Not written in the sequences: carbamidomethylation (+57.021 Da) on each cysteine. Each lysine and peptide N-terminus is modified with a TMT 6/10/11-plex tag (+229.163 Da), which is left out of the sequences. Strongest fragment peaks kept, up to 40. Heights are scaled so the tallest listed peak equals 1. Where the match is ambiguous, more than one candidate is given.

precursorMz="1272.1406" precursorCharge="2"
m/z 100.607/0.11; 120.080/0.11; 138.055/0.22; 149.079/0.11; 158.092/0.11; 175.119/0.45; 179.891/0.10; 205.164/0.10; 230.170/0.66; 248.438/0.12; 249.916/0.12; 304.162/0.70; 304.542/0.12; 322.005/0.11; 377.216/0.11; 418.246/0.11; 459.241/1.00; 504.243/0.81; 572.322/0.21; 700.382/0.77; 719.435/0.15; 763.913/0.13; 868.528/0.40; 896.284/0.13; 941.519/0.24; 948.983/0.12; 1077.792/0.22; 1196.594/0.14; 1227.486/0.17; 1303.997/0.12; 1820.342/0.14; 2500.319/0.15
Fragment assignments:
158.092: y1-NH3
175.119: y1
230.170: whole tag
304.162: y2
459.241: b2
504.243: y4
572.322: b3
700.382: b4
941.519: b6
Candidates:
1. NDLQLQVQAESENLLDAEER (fairly confident)
PTMs: only the fixed ones
Calculated mass: 2542.2714 Da
Precursor error: -1.9 ppm
Matched intensity: 60%
Cleavages seen: 7 of 19
Source protein: Myosin-3 (Myh3, P13541)
Residues the ladder does not order: N1-D2, L5-Q6, V7-D16, A17-E18

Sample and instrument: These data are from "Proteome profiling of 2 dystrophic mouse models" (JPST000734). The sample was sourced from Mus musculus. The sample: strain: C57BL/6 background; material: tibialis anterior muscle; health: mixed: healthy and Duchenne muscular dystrophy models; multiplexed genotypes: wild type, mdx, mdx52 (3 mice each); fraction: IEF fraction 03. Cleavage enzyme: trypsin. These are HCD spectra acquired on Q Exactive.